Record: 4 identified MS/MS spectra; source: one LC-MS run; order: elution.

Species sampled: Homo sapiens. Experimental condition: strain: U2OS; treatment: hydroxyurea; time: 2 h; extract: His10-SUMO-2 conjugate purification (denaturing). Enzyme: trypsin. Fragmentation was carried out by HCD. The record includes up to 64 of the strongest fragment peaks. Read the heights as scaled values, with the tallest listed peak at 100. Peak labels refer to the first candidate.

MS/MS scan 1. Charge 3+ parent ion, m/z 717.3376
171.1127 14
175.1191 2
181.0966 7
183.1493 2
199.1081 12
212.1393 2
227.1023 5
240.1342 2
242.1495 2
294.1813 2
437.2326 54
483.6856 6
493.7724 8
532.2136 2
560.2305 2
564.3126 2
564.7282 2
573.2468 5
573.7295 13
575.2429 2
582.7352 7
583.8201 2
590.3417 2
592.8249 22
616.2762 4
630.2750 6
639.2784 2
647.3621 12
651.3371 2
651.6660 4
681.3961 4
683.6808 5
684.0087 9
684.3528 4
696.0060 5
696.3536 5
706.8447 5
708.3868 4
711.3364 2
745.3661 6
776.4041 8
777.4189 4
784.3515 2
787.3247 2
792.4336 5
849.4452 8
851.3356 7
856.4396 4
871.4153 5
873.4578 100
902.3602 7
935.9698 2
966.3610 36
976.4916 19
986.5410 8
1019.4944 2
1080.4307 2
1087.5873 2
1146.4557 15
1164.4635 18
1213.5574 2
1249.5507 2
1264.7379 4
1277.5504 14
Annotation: {"590.3417": "y4", "647.3621": "y5 +G", "776.4041": "y6 +E", "873.4578": "y7 +P", "437.2326": "y7++", "986.5410": "y8 +L", "493.7724": "y8++", "1087.5873": "y9 +T", "592.8249": "y10++ +P", "573.2468": "b5", "851.3356": "b7 +YD", "966.3610": "b8 +D", "483.6856": "b8++", "532.2136": "b9++ +P", "1164.4635": "b10 +T", "582.7352": "b10++", "1277.5504": "b11 +L", "639.2784": "b11++", "856.4396": "y7-NH3", "583.8201": "y10-H2O++", "902.3602": "b8-CH4SO", "1146.4557": "b10-H2O", "573.7295": "b10-H2O++", "630.2750": "b11-H2O++", "1249.5507": "a11", "696.0060": "precursor-CH4SO+++", "711.3364": "precursor-H2O+++", "171.1127": "PT-CO internal", "181.0966": "PT-H2O internal", "199.1081": "PT internal", "227.1023": "PE internal"}
Interpretation: DRGPM[Oxidation]YDDPTLPEGWTRK
Probability: 0.99

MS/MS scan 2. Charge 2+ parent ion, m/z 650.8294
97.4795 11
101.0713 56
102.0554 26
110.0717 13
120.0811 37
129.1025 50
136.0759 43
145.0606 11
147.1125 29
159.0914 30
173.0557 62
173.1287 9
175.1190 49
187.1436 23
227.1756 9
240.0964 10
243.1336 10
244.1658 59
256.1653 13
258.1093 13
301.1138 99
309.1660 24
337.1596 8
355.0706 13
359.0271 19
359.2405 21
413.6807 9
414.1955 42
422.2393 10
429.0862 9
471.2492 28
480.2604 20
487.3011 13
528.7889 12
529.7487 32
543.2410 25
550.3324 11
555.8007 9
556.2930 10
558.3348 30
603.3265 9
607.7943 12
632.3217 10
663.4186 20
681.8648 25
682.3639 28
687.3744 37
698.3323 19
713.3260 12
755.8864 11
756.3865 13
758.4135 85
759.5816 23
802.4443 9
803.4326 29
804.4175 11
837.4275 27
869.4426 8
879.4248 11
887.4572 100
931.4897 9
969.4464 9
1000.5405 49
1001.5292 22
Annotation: {"175.1190": "y1 +R", "359.2405": "y3 +AL", "487.3011": "y4 +Q", "558.3348": "y5 +A", "687.3744": "y6 +E", "758.4135": "y7 +A", "887.4572": "y8 +E", "1000.5405": "y9 +L", "173.0557": "b1 +[Carbamyl]-E", "301.1138": "b2 +Q", "414.1955": "b3 +L", "543.2410": "b4 +E", "869.4426": "y8-H2O", "555.8007": "y10-H2O++", "556.2930": "y10-NH3++", "145.0606": "a1", "243.1336": "LE internal", "101.0713": "imm. Q", "102.0554": "imm. E"}
Interpretation: [Carbamyl]-EQLEAEAQALR
Probability: 0.99

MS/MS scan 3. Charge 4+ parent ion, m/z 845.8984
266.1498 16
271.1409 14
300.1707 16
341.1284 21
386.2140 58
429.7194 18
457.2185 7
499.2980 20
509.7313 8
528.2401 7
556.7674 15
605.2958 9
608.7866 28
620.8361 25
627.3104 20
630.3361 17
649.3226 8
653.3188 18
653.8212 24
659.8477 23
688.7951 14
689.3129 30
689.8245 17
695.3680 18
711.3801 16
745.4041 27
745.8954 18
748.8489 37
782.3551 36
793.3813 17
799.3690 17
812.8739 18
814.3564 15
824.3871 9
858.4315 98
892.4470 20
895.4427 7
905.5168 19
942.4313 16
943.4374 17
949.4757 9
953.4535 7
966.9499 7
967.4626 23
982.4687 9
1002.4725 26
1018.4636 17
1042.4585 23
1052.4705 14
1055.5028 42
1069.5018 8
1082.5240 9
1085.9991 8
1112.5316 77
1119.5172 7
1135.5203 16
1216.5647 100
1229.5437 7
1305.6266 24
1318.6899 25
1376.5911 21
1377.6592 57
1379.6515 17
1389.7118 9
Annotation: {"386.2140": "y3 +PNR", "499.2980": "y4 +L", "630.3361": "y5 +M", "858.4315": "y7 +PM", "429.7194": "y7++", "1018.4636": "y8 +C[Carbamidomethyl]", "509.7313": "y8++", "1119.5172": "y9 +T", "1216.5647": "y10 +P", "608.7866": "y10++", "1376.5911": "y11 +C[Carbamidomethyl]", "688.7951": "y11++", "1085.9991": "y20++", "814.3564": "b8", "942.4313": "b9 +Q", "1055.5028": "b10 +L", "1112.5316": "b11 +G", "556.7674": "b11++", "605.2958": "b12++ +P", "653.8212": "b13++ +P", "1377.6592": "b14 +A", "1002.4725": "b21++", "1082.5240": "b22++ +C[Carbamidomethyl]", "793.3813": "b17-NH3++", "266.1498": "PPA internal", "528.2401": "PGATSN internal", "943.4374": "b9 M+1"}
Interpretation: AGMAAHFQQLGPPAPGATSNVC[Carbamidomethyl]PTC[Carbamidomethyl]PMMLPNR at M+1
Probability: 0.90

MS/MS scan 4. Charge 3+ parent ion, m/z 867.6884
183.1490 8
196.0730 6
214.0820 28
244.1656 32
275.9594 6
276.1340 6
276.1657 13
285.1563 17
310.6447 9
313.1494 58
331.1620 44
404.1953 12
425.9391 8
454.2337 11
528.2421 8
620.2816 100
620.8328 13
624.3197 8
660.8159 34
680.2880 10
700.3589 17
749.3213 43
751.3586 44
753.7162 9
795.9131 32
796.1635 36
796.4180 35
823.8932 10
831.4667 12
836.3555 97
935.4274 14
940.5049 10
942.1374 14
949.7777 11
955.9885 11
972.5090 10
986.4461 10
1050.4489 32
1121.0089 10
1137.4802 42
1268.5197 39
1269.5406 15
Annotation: {"276.1657": "y2 +TR", "620.2816": "y5 +PC[Carbamidomethyl]S", "310.6447": "y5++", "749.3213": "y6 +E", "836.3555": "y7 +S", "935.4274": "y8 +V", "1050.4489": "y9 +D", "1137.4802": "y10 +S", "1268.5197": "y11 +M", "331.1620": "b3 +[Carbamyl]-TSV", "680.2880": "b6 +SDF", "214.0820": "b2-H2O", "313.1494": "b3-H2O"}
Interpretation: [Carbamyl]-TSVSDFSGYTNMMSDVSEPC[Carbamidomethyl]STR
Probability: 0.90